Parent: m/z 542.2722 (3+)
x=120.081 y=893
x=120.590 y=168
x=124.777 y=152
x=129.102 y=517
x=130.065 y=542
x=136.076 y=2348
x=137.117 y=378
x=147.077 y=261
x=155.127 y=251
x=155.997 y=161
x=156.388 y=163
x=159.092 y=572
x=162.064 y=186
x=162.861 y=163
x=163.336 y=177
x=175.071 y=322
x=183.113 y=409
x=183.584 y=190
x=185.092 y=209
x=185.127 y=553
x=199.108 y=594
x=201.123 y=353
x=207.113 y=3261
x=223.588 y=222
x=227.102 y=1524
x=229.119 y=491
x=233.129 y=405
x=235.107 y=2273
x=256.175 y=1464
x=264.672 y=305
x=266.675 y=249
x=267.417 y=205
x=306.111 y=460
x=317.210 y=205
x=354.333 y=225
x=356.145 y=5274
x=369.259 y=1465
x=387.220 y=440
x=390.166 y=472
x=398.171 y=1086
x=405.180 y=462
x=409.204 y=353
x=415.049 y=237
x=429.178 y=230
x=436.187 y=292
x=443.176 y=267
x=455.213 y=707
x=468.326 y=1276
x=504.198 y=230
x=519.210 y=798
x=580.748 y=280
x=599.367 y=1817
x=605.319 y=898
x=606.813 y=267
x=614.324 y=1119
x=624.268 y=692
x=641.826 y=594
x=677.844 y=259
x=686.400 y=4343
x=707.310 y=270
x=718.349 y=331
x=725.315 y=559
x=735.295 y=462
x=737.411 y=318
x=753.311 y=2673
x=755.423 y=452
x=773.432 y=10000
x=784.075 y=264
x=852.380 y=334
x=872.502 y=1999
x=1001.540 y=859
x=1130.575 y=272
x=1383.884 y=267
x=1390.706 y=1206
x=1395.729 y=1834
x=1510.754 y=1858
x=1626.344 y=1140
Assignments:
y1+ +K(+8)	155.127
y2+ +T	256.175
y3+ +L	369.259
y4+ +V	468.326
y5+ +M	599.367
y6+ +S	686.400
y7+ +S	773.432
y7++	387.220
y8+ +V	872.502
y9+ +E	1001.540
y10+ +E	1130.575
y11++ +P	614.324
y12+ +Y	1390.706
b2+ +SF	235.107
b3+ +Y	398.171
b5+ +PE	624.268
b6+ +E	753.311
b7+ +V	852.380
y1-H2O+	137.117
y7-H2O+	755.423
y11-H2O++	605.319
b6-H2O+	735.295
a2+	207.113
a6+	725.315
int. SS-CO	147.077
int. SS	175.071
int. PE-CO	199.108
int. EV-CO	201.123
int. PE	227.102
int. EV	229.119
int. SSM	306.111
int. PEE	356.145
int. YPE	390.166
int. VSSM	405.180
int. PEEV	455.213
int. YPEE	519.210
imm. Y	136.076
Candidates, best first:
1. SFYPEEVSSMVLTK(+8)	99%
Calculated monoisotopic mass: 1623.7946 Da
Mass error: +0.1 ppm
Bonds covered: 12 of 13
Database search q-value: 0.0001
Protein: Heat shock cognate 71 kDa protein (HSPA8, P11142)
Position in protein: 113-126
Species: Homo sapiens
Residues the ladder does not order: S1-F2

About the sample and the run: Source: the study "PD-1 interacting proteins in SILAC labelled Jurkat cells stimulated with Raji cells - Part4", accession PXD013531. Species: Homo sapiens. Experimental condition: strain: Jurkat T cells with heavy-labelled Raji B cells; material: PD-1-OST affinity-purified complexes from cell lysate; extract: Strep-Tactin affinity purification. Enzyme: trypsin. MS instrument: Orbitrap Fusion Lumos. Fragments with a clear isotope pattern were recalculated as singly charged ions.